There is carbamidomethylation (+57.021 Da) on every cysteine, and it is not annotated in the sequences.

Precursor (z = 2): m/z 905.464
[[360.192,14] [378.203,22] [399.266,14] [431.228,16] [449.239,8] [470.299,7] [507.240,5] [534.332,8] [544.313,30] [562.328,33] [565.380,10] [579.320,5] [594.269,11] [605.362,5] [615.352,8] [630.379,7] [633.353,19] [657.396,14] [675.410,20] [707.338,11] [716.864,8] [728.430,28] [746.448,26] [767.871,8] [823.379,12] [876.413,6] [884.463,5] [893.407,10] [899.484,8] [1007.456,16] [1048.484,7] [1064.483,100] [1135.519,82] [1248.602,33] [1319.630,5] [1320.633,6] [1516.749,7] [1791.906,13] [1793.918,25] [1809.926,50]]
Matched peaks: 507.24: y4 | 594.27: y5 +S | 893.41: y8 +ADL | 1007.46: y9 +N | 1064.48: y10 +G | 1135.52: y11 +A | 1248.60: y12 +L | 1319.63: y13 +A | 716.86: y14++ +L | 378.20: b3 +LYT | 562.33: b5 +LA | 675.41: b6 +L | 746.45: b7 +A | 1516.75: y15-NH3 | 360.19: b3-H2O | 544.31: b5-H2O | 657.40: b6-H2O | 728.43: b7-H2O | 534.33: a5 | 1809.93: p | 449.24: YTLA internal | 1320.63: y13 M+1
Proposed sequence: LYTLALAGNADLSSMNR
Probability correct: 75%
Competing matches: LYTLALAGNADLSAM[Oxidation]NR [25%]
Precursor neutral mass: 1808.913 Da

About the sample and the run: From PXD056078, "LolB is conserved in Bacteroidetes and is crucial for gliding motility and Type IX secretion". Sample source (organism): Flavobacterium johnsoniae. The sample was digested using trypsin. Instrument of acquisition: timsTOF Pro.